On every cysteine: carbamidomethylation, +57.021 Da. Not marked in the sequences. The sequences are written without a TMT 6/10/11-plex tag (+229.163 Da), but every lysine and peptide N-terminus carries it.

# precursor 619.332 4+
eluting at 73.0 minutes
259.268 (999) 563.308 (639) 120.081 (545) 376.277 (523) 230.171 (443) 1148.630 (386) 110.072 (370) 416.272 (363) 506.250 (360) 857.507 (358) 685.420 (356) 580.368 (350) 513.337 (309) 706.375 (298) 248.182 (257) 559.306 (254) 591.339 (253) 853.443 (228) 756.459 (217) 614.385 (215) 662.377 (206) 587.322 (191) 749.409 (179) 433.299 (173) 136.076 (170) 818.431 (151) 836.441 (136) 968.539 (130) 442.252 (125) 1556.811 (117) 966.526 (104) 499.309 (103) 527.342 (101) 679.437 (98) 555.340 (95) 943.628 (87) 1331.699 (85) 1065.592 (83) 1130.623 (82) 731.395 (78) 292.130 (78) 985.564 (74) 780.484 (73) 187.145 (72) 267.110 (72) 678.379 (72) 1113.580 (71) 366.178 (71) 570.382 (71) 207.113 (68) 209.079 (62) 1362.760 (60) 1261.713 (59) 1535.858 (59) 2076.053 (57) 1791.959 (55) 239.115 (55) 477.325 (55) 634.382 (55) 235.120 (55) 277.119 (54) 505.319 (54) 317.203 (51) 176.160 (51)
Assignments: {"376.277": "y(1)", "513.337": "y(2)", "614.385": "y(3)", "685.420": "y(4)", "756.459": "y(5)", "857.507": "y(6)", "985.564": "y(7)", "1148.630": "y(8)", "1261.713": "y(9)", "1362.760": "y(10)", "317.203": "b(1)", "416.272": "b(2)", "563.308": "b(3)", "662.377": "b(4)", "749.409": "b(5)", "836.441": "b(6)", "968.539": "y(7)-NH3", "1130.623": "y(8)-H2O", "499.309": "b(3)-CH4SO", "731.395": "b(5)-H2O", "818.431": "b(6)-H2O", "634.382": "a(4)", "239.115": "int(TH)", "277.119": "int(FE)", "292.130": "int(YQ)", "110.072": "immonium H", "120.081": "immonium F", "136.076": "immonium Y", "230.171": "cleaved tag"}
First choice: SVM(+15.99)VSSFETIYQTAATHK (0.99)
Modifications: oxidation on M3
Molecular formula: C104[13C]8H178N24[15N]2O34S
Calculated monoisotopic mass: 2473.2929 Da
Backbone bonds with an ion: 16 of 17
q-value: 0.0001
Source protein: Catabolic NAD-specific glutamate dehydrogenase RocG (rocG, P39633)
Position in protein: 382-399
Observed mass: 2473.299 Da
Residues whose order the peaks leave open: F7-E8

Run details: Sample organism: Bacillus subtilis PY79. Sample conditions: strain: PY79; material: mature spores; extract: high pH reversed-phase peptide fraction; fraction: 6. Enzyme used for proteolysis: trypsin. For these measurements the instrument was Orbitrap Fusion.